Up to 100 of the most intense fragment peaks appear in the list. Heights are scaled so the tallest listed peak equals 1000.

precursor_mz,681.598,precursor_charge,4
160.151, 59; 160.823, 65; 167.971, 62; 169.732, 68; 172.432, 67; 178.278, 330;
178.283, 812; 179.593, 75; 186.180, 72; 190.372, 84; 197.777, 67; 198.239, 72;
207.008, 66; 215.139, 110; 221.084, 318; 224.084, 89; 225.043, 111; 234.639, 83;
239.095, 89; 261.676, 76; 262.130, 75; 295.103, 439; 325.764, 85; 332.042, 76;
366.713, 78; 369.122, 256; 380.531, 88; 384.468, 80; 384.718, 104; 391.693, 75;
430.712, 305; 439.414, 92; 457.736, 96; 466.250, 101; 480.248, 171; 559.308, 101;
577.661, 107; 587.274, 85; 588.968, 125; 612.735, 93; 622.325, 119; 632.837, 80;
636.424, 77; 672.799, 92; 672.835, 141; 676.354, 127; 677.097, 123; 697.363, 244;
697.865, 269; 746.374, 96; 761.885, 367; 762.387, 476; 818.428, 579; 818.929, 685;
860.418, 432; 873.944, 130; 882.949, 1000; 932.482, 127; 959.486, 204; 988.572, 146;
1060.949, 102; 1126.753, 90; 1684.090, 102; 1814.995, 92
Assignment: KM(ox)LELDNVELEFEEEALSEIAKK
Assignment confidence: 0.90
Modified residues: oxidation on M2; Formula: C119H195N27O43S; From protein: ATP-dependent Clp protease ATP-binding subunit ClpX (clpX, P50866); Precursor neutral mass: 2722.363 Da; Order not fixed by the main ion series: K1-D6, F12-E13, E15-K23
Assigned peaks: b7(2+) at 430.712, b8(2+) at 480.248, y10(2+) at 559.308, y15(3+) at 588.968, precursor-H2O(4+) at 677.097, y12(2+) at 697.363, y12(2+) isotope at 697.865, b6 at 746.374, y13(2+) at 761.885, y13(2+) isotope at 762.387, y14(2+) at 818.428, y14(2+) isotope at 818.929, b7 at 860.418, y15-H2O(2+) at 873.944, y15(2+) at 882.949, y16(2+) at 932.482, b8 at 959.486, y9 at 988.572

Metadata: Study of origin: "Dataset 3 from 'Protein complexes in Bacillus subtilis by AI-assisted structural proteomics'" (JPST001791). The sample is from Bacillus subtilis subsp. subtilis str. 168. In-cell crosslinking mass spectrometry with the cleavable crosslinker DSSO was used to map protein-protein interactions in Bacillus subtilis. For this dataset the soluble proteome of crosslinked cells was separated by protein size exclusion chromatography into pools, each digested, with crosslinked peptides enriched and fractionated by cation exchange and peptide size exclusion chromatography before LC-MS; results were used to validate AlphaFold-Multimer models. The sample: strain: 168; material: cells, soluble proteome; treatment: in-cell crosslinking with DSSO; extract: crosslinked peptides enriched by cation exchange and size exclusion chromatography. Proteins were subjected to digestion with trypsin. The measurements were made on Orbitrap Fusion Lumos.